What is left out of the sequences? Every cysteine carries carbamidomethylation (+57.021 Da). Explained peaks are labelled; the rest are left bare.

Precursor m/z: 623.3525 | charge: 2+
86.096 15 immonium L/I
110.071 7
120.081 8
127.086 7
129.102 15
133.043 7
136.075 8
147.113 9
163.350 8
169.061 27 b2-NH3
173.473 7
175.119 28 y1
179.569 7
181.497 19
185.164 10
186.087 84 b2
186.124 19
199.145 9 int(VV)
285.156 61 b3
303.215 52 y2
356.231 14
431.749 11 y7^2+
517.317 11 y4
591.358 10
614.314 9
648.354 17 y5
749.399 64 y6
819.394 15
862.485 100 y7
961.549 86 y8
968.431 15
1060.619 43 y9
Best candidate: GQVVLTMVDKR
Probability correct: 0.99
Error: -0.5 ppm | Bond coverage: 8 of 10 | Observed mass: 1244.690 Da | Order taken from the database: G1-Q2, V8-D9

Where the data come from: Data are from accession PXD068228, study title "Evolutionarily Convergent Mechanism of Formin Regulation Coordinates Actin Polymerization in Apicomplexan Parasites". The sample was sourced from Toxoplasma gondii ME49. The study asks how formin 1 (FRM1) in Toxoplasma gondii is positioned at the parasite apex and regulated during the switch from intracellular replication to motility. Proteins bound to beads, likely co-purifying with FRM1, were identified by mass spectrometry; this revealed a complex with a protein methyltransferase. Recorded for this sample: strain: ME49; extract: in-gel tryptic digest. Protease: trypsin. Recorded on Orbitrap Eclipse.